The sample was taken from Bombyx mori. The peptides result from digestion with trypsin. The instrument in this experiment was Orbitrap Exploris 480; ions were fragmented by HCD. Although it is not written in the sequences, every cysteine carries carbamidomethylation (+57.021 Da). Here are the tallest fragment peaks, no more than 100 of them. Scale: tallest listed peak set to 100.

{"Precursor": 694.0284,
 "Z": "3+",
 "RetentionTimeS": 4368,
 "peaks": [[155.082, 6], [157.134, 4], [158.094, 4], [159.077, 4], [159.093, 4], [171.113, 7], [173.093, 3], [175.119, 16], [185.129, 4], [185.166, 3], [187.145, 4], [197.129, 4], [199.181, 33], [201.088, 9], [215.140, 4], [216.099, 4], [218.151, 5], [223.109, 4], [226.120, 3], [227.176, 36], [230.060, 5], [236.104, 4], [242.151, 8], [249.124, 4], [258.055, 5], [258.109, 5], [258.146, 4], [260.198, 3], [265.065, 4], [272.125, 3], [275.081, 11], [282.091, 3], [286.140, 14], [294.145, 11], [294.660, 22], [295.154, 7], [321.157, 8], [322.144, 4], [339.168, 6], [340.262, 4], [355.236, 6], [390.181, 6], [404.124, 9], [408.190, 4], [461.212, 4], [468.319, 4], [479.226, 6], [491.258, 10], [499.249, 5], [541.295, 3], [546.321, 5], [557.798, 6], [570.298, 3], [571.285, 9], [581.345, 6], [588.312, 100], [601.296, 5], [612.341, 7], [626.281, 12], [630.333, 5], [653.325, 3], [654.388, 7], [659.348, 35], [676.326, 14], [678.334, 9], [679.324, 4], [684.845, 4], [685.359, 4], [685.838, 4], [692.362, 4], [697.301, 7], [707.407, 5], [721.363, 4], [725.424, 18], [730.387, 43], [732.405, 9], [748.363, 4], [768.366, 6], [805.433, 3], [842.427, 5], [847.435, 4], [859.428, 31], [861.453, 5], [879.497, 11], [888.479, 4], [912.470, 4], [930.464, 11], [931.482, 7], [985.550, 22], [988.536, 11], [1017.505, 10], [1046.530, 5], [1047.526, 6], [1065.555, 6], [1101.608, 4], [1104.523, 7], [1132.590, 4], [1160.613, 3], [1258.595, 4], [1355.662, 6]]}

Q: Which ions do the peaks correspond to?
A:
y1 +R: 175.119
y4 +TSQ: 491.258
y5 +P: 588.312
y5++: 294.660
y6 +A: 659.348
y7 +A: 730.387
y8 +E: 859.428
y9 +A: 930.464
y10 +S: 1017.505
y11 +S: 1104.523
y12++ +P: 601.296
y13 +G: 1258.595
y14 +P: 1355.662
y14++: 678.334
b2 +LL: 227.176
b3 +L: 340.262
b5 +GA: 468.319
b7 +GE: 654.388
b8 +A: 725.424
b10 +PG: 879.497
y1-NH3: 158.094
y5-H2O: 570.298
y5-NH3: 571.285
b8-H2O: 707.407
a2: 199.181
int(PG): 155.082
int(SA): 159.077
int(LG): 171.113
int(EA-CO): 173.093
int(EA): 201.088
int(SQ): 216.099
int(APG): 226.120
int(LGA): 242.151
int(AGE): 258.109
int(PSS): 272.125
int(PTS): 286.140
int(PGPS): 339.168
int(LLGA): 355.236

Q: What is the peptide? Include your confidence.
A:
1. LLLGAGEAPGPSSAEAAPTSQR (prob. 99%)

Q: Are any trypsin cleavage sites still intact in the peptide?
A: No missed sites.

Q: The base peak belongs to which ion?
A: The peak at m/z 588.312 is assigned to y5, which represents the last 5 residues (PTSQR), charge 1+.